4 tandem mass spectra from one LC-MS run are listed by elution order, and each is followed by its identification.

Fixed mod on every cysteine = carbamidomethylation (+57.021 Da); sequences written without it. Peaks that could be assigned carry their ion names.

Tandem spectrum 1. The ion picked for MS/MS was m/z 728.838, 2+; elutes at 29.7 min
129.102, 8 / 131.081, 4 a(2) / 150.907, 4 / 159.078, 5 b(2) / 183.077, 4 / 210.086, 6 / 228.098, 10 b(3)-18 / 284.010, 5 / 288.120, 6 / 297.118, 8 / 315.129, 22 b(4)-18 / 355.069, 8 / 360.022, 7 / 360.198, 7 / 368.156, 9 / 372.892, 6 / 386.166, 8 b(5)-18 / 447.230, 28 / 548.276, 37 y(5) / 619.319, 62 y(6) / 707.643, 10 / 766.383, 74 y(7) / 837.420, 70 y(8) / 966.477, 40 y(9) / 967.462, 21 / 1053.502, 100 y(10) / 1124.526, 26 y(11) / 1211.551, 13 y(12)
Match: ASSSASEAFATSN[Deamidated]IL
Est. probability: 90%
Modified residues: deamidation on N13; Calculated mass: 1455.6729 Da; Explained intensity: 78%

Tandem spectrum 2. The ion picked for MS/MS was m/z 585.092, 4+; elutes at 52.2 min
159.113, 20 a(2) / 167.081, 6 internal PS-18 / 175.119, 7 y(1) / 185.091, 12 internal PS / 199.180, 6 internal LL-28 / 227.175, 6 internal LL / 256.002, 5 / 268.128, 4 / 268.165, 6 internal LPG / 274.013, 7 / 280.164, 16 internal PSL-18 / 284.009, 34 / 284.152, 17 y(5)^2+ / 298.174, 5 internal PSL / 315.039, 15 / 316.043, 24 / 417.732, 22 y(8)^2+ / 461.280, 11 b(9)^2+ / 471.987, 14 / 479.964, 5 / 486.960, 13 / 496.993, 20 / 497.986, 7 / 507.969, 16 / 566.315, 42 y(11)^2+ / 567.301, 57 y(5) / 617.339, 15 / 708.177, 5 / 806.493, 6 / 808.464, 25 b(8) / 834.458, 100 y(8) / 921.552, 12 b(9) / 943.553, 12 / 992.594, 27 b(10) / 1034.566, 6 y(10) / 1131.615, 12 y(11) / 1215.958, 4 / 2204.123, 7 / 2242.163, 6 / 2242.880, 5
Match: SVPRAPSLLALTPSLPGLPASHR
Est. probability: 90%
Modified residues: none; Calculated mass: 2336.3328 Da; Explained intensity: 65%

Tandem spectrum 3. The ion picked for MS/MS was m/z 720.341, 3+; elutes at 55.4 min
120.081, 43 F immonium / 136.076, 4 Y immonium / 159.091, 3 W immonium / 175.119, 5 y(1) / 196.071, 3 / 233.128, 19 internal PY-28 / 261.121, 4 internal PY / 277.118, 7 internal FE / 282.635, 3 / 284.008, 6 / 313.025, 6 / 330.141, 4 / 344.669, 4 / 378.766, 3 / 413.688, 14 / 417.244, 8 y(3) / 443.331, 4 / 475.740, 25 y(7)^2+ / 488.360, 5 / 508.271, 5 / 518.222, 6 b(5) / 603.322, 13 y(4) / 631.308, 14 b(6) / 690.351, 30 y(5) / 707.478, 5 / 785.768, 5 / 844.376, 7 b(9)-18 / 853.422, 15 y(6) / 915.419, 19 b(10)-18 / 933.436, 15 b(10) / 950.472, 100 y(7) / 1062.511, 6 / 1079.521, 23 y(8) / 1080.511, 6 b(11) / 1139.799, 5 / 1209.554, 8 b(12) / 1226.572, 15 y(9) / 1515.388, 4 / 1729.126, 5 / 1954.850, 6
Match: PAGYELGSSAFEPYSWLER
Est. probability: 99%
Modified residues: none; Calculated mass: 2158.0007 Da; Explained intensity: 81%

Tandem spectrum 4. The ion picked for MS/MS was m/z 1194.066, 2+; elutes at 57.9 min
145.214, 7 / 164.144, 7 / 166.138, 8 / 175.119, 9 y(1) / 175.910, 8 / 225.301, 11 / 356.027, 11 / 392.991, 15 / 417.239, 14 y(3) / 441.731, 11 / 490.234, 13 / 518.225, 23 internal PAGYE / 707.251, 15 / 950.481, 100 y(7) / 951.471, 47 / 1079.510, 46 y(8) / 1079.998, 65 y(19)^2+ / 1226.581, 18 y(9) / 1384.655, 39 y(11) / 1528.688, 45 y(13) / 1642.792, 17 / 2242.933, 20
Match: DLPAGYELGSSAFEPYSWLER
Est. probability: 90%
Modified residues: none; Calculated mass: 2386.1117 Da; Explained intensity: 65%

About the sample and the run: The sample originates from Homo sapiens. For these spectra the fragmentation method was HCD.